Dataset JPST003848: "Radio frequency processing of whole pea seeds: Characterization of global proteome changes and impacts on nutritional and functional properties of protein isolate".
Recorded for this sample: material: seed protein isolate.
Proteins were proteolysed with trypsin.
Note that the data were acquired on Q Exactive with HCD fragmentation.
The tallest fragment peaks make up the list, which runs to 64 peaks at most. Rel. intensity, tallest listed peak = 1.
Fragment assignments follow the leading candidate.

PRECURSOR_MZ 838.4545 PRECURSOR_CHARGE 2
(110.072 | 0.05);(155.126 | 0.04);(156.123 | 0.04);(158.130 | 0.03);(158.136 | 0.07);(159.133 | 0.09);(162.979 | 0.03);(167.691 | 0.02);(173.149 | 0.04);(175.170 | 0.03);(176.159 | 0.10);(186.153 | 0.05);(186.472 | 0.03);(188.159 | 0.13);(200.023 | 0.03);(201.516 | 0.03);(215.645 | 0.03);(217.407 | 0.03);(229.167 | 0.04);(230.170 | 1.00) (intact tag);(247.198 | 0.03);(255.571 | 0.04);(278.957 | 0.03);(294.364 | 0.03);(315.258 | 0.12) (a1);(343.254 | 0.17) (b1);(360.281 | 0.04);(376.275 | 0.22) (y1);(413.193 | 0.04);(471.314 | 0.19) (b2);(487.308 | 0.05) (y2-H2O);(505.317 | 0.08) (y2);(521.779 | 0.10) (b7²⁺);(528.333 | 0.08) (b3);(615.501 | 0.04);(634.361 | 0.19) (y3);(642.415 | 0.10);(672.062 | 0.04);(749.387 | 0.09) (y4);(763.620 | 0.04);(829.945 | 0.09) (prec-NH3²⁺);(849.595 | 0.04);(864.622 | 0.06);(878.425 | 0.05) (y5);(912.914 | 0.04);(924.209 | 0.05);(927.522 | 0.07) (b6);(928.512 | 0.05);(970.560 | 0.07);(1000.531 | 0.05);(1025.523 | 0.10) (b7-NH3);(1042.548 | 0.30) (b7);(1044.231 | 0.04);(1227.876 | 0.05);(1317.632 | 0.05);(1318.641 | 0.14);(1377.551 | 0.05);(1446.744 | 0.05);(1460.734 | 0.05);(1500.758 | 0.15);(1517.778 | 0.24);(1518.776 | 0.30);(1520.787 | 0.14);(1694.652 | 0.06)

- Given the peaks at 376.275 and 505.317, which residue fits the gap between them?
  Spacing 129.042 -> glutamate (E), residue mass 129.043.

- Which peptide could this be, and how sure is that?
  1) [TMT6plex]-LQGRNEDEEK[TMT6plex], 99%